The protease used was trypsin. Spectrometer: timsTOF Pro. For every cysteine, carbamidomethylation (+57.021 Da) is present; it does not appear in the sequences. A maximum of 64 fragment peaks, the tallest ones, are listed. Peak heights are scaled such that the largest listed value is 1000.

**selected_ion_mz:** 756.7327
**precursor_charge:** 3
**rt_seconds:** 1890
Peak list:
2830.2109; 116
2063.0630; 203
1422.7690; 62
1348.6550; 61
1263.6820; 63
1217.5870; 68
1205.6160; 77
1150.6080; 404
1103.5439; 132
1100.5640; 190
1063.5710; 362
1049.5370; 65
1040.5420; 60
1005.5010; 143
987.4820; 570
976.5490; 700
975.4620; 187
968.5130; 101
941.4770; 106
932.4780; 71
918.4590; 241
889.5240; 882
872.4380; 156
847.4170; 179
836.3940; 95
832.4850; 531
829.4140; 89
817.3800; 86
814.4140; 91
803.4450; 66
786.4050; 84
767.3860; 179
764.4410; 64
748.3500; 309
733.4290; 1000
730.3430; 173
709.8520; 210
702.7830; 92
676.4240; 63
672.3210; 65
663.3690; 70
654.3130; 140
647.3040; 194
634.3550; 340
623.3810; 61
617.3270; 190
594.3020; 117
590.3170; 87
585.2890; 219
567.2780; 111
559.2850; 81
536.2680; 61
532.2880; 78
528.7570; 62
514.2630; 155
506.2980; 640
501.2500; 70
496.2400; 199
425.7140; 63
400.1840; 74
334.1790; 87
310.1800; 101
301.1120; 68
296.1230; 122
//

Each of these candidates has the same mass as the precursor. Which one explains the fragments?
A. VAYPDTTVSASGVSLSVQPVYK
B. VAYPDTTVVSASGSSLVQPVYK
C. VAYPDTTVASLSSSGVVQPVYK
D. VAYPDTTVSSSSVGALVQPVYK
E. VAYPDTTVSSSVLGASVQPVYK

Final answer: C, VAYPDTTVASLSSSGVVQPVYK. b and y ion matches: 11 for A, 9 for B, 19 for C, 9 for D and 9 for E.

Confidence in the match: near certain
Fragment ions:
310.1800	y2
334.1790	b3
506.2980	y4
532.2880	y10++
585.2890	int PDTTVA
617.3270	y5-NH3
634.3550	y5
647.3040	b6
730.3430	b7-H2O
733.4290	y6
748.3500	b7
829.4140	b8-H2O
832.4850	y7
847.4170	b8
889.5240	y8
918.4590	b9
976.5490	y9
987.4820	b10-H2O
1005.5010	b10
1040.5420	y20-H2O++
1049.5370	y20++
1063.5710	y10
1100.5640	b11-H2O
1150.6080	y11
1205.6160	b12
1263.6820	y12